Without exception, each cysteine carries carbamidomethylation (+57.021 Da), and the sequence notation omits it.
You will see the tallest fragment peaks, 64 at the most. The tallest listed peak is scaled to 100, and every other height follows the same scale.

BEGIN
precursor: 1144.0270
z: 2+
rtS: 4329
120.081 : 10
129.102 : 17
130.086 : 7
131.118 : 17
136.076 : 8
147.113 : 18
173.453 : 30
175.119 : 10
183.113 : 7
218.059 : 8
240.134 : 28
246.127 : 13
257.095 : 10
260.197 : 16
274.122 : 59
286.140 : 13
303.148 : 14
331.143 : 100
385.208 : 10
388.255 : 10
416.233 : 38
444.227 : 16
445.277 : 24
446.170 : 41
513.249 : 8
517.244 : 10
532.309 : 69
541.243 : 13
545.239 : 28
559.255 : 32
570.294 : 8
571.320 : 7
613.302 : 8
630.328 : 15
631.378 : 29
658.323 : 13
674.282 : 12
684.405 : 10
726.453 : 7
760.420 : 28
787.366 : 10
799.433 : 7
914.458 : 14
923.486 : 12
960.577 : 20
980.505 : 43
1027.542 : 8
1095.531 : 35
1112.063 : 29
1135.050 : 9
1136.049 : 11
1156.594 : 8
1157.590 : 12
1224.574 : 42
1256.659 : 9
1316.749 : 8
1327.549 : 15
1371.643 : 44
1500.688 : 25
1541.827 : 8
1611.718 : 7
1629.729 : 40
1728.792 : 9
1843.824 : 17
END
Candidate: LCGIDVEEFEDGYEVSGGALK
Confidence: confident, 99%
Modifications: only the fixed ones
Chemical formula: C99H151N23O37S
Theoretical neutral mass: 2286.0362 Da
Matched intensity: 72%
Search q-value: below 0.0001
Protein match: 3-phosphoshikimate 1-carboxyvinyltransferase (aroA, A0AA86AKS6)
Organism: Sulfurospirillum multivorans
Explained peaks: 120.081 imm. F | 129.102 y1-H2O | 130.086 y1-NH3 | 136.076 imm. Y | 147.113 y1 | 218.059 internal CG | 246.127 a2 | 260.197 y2 | 274.122 b2 | 286.140 internal GID | 303.148 a3 | 331.143 b3 | 385.208 internal GIDV | 388.255 y4 | 416.233 a4 | 444.227 b4 | 445.277 y5 | 446.170 internal CGID | 532.309 y6 | 541.243 b5-H2O | 559.255 b5 | 630.328 a6 | 631.378 y7 | 658.323 b6 | 760.420 y8 | 787.366 b7 | 923.486 y9 | 980.505 y10 | 1095.531 y11 | 1224.574 y12 | 1371.643 y13 | 1500.688 y14 | 1611.718 y15-H2O | 1629.729 y15 | 1728.792 y16 | 1843.824 y17

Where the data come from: The study covers Sulfurospirillum multivorans and Sulfurospirillum cavolei NBRC 109482. The sample: material: cells; extract: crude extract, short SDS gel cleanup. Digest: trypsin. Data were collected with HCD fragmentation on Orbitrap Fusion.